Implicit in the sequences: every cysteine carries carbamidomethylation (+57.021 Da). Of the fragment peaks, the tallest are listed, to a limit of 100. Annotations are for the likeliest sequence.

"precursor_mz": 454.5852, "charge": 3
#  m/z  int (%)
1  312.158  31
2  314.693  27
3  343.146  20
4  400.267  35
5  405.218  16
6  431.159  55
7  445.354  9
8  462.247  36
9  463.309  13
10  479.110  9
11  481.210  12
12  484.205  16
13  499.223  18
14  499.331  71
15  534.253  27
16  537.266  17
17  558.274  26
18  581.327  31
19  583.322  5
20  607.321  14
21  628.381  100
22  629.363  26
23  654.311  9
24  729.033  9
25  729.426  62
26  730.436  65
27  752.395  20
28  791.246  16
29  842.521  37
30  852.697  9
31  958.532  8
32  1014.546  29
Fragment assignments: y3 +PKR 400.267, y4 +V 499.331, y5 +E 628.381, y5 2+ 314.693, y6 +T 729.426, y7 +I 842.521, y9 +GD 1014.546, y10 2+ +F 581.327, b4 405.218
Proposed sequence: VTFGDITEVPKR (confidence 99%)
Mods: none
Share of listed intensity explained: 46%
Source protein: RagB/SusD domain protein (Fjoh_0404, A5FMX2)
Organism: Flavobacterium johnsoniae
Observed mass: 1360.734 Da

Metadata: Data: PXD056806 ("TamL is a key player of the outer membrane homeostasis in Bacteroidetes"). The specimen is from Flavobacterium johnsoniae. Conditions of this sample: medium: CYE medium. The protein sample was treated with trypsin for digestion. Instrument: timsTOF Pro.